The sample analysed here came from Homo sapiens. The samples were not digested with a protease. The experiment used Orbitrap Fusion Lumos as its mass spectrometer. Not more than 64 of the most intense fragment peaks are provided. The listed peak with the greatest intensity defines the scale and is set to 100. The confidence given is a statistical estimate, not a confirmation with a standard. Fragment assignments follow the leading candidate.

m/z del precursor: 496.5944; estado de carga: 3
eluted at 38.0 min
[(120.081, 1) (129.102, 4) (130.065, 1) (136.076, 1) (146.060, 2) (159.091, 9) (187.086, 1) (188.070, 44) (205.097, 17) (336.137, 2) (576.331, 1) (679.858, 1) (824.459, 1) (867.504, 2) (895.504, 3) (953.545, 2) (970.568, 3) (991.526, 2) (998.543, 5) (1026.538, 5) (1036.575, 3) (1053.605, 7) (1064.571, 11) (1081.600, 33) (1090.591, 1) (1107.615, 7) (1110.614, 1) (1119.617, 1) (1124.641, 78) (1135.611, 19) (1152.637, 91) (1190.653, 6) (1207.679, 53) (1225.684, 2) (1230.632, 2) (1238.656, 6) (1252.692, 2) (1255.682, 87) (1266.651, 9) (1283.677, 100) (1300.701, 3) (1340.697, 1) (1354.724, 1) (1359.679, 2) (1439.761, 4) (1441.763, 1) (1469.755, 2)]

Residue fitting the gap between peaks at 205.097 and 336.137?
The step is 131.040; methionine (M) has residue mass 131.040 and matches it.

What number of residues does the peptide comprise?
The peptide is 11 residues long.

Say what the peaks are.
* 120.081 = imm. F
* 159.091 = imm. W
* 187.086 = y1-18
* 205.097 = y1
* 336.137 = y2
* 953.545 = b7
* 1053.605 = a8
* 1064.571 = b8-17
* 1081.600 = b8
* 1124.641 = a9
* 1135.611 = b9-17
* 1152.637 = b9
* 1230.632 = y9
* 1255.682 = a10
* 1266.651 = b10-17
* 1283.677 = b10
* 1359.679 = y10

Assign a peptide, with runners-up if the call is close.
1. KEHRRVFQAMW (prob. 99%)

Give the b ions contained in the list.
b7, b8, b9 and b10.

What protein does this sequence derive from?
Nucleolar complex protein 4 homolog (NOC4L, Q9BVI4), residues 246 to 256.

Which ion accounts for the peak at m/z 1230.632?
m/z 1230.632 is identified as y9, representing the last 9 residues (HRRVFQAMW), charge 1+.